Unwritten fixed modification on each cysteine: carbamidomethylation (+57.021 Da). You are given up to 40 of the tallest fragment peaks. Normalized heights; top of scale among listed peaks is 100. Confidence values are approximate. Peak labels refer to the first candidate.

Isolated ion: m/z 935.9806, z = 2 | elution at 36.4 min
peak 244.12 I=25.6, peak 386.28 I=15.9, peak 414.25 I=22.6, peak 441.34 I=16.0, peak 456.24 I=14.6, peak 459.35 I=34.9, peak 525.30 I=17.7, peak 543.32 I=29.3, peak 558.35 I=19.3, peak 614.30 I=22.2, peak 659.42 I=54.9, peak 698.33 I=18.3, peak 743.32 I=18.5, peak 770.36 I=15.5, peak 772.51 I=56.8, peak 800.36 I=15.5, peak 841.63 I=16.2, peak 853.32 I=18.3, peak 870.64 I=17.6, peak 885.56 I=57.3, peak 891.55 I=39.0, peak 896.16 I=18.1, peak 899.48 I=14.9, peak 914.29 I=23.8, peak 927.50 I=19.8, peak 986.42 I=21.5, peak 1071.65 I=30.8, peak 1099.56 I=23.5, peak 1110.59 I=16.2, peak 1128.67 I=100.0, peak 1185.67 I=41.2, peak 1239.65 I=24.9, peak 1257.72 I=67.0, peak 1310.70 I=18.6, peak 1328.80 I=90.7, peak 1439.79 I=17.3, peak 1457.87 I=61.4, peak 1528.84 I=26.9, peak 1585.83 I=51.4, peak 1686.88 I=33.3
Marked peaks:
244.12 y2
386.28 a5
414.25 b5
441.34 y5-18
459.35 y5
525.30 b6-18
543.32 b6
558.35 y6
614.30 b7
659.42 y7
743.32 b8
772.51 y8
800.36 b9
885.56 y9
986.42 b10
1071.65 y10
1099.56 b11
1110.59 y11-18
1128.67 y11
1239.65 y12-18
1257.72 y12
1310.70 y13-18
1328.80 y13
1439.79 y14-18
1457.87 y14
1528.84 y15
1585.83 y16
1686.88 y17
Leading candidate: SPTGAEAEGWLITVGGTPK (0.99)
Modifications: none
Calculated mass: 1869.9472 Da
Backbone bonds with an ion: 14 of 18

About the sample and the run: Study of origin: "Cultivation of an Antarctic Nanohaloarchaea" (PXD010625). Experimental condition: run type: fraction series; organism: Candidatus Nanohaloarchaeum antarcticus with Halorubrum lacusprofundi (enrichment co-culture); material: cells (whole cell protein extract); extract: SDS-PAGE gel slice, in-gel trypsin digest; fraction: gel slice 95-175 kDa. Cleaved with trypsin. Instrument for these spectra: Orbitrap Fusion Lumos. Fragment masses are of low resolution, good to about 0.5 m/z.